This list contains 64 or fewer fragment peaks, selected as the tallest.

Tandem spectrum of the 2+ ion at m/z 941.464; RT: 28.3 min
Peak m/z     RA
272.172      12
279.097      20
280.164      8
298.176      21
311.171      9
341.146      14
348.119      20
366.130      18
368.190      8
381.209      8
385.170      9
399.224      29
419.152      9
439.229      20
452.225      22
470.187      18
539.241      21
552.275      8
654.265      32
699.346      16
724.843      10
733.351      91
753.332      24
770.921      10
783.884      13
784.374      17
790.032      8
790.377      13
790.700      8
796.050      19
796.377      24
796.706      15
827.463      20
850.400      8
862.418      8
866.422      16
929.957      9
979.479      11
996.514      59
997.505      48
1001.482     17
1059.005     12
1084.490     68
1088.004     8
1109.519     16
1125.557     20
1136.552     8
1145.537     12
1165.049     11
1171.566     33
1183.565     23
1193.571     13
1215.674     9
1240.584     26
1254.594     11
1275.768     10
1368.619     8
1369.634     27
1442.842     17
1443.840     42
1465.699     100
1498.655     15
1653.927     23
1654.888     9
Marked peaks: 298.18 b3-H2O, 341.15 internal PQD, 399.22 b4-H2O, 470.19 internal PQDE, 552.28 y4, 699.35 y5, 724.84 y12-NH3++, 733.35 y12++, 783.88 y13++, 979.48 y8-NH3, 996.51 y8, 1125.56 y9, 1240.58 y10, 1465.70 y12
Best hit: LTTTPQDEPSIFTFER
Confidence in the match: high, 99%
Molecular formula: C84H128N20O29
Explained intensity: 34%
Bonds covered: 7 of 15
Organism: Myxococcus xanthus
Residues whose order the peaks leave open: L1-T3, P5-Q6, P9-I11, T13-R16

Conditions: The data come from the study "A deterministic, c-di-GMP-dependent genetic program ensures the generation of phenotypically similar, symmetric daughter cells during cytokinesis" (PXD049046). Species: Myxococcus xanthus. Conditions of this sample: material: cells; treatment: biotin 100 µM and cephalexin 35 µg/ml; time: 4 h; medium: 1% CTT liquid medium; extract: streptavidin enrichment of biotinylated proteins, on-bead tryptic digest. Protease for the digest: trypsin. Run on Orbitrap Exploris 480, fragmented with HCD.